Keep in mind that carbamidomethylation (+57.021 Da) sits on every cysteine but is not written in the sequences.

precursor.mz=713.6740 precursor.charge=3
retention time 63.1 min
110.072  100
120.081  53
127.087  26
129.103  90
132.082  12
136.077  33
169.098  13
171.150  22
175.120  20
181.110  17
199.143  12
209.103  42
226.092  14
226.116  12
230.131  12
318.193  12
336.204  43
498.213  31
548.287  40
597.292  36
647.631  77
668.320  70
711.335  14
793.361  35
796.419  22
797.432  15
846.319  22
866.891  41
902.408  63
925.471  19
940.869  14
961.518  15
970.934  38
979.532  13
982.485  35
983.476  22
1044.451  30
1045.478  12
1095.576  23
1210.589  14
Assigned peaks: {"175.12": "y_1", "498.21": "y_3", "597.29": "y_4", "668.32": "y_5", "796.42": "y_6", "925.47": "y_7", "982.49": "y_8", "1095.58": "y_9", "548.29": "y_9(2+)", "1210.59": "y_10", "793.36": "y_13(2+)", "866.89": "y_14(2+)", "902.41": "y_15(2+)", "970.93": "y_16(2+)", "647.63": "y_16(3+)", "199.14": "b_2", "336.20": "b_3", "1044.45": "b_9", "318.19": "b_3-H2O", "171.15": "a_2", "181.11": "HA-CO internal", "209.10": "HA internal", "110.07": "immonium H", "120.08": "immonium F", "136.08": "immonium Y"}
Best candidate: VVHAFDMEDLGEKAVYCR (high)
Mods: only the fixed ones
Chemical formula: C93H143N25O29S2
Theoretical neutral mass: 2137.9925 Da
Precursor mass error: +3.6 ppm
Intensity explained: 75%
Cleavages seen: 13 of 17
Source protein: CDGSH iron-sulfur domain-containing protein 1 (CISD1, A0A6J0SYN8)
Residues: 56-73
Organism: Pogona vitticeps

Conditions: Species in the dataset: Anolis carolinensis and Pogona vitticeps. Tissue lysed in urea/thiourea/CHAPSO/DTT at 70 °C, homogenized, reduced, alkylated, SP3 bead cleanup, trypsin/LysC digestion, SPE; nano-LC Ultimate 3000 with Orbitrap Exploris 480 and FAIMS. Sample details: material: back skin. The digestion used trypsin. MS instrument: Orbitrap Exploris 480 | fragmentation: HCD.